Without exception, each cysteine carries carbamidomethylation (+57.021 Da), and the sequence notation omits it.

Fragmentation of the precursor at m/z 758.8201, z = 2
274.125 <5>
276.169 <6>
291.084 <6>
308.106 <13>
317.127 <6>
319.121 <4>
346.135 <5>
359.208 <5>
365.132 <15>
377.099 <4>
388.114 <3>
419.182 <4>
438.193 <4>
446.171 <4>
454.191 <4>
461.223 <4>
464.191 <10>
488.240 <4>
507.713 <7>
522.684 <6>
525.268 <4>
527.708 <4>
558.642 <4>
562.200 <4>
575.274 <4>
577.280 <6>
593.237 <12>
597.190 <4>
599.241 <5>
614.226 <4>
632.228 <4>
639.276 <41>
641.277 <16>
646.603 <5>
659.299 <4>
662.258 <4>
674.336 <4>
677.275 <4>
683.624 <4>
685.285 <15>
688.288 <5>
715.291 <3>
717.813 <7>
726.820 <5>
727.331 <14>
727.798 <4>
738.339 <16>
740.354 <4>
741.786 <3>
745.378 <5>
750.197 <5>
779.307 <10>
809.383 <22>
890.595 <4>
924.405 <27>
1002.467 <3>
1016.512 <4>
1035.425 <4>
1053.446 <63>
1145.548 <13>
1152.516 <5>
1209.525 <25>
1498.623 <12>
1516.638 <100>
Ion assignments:
mz,ion
276.169,y(2)
639.276,y(5)
738.339,y(6)
809.383,y(7)
924.405,y(8)
1053.446,y(9)
1152.516,y(10)
1209.525,y(11)
685.285,y(12)^2+
308.106,b(2)
365.132,b(3)
464.191,b(4)
593.237,b(5)
779.307,b(7)
575.274,y(5)-CH4SO
745.378,y(7)-CH4SO
454.191,y(8)-NH3^2+
1035.425,y(9)-H2O
726.820,precursor-CH4SO^2+
1516.638,precursor
317.127,int(CGV)
446.171,int(CGVE)
Peptide candidates:
1) FCGVEDAVSEM[+15.9949]TR, confident, 99%
Modified residues: oxidation on M11 | Formula: C61H97N17O24S2 | Mass error: -5.1 ppm | Explained intensity: 65% | Bond coverage: 9 of 12 | Source protein: Phosphoserine phosphatase (PSPH, Q2KHU0) | Position in protein: 37-49 | Species: Bos taurus | Residues the ladder does not order: S9-M11, T12-R13

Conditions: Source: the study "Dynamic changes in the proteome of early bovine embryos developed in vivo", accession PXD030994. The sample originates from Bos taurus. Conditions of this sample: strain: Holstein (donor dams); material: pooled embryos; setting: developed in vivo; time: blastocyst. Protein cleavage by trypsin. Source instrument: timsTOF Pro.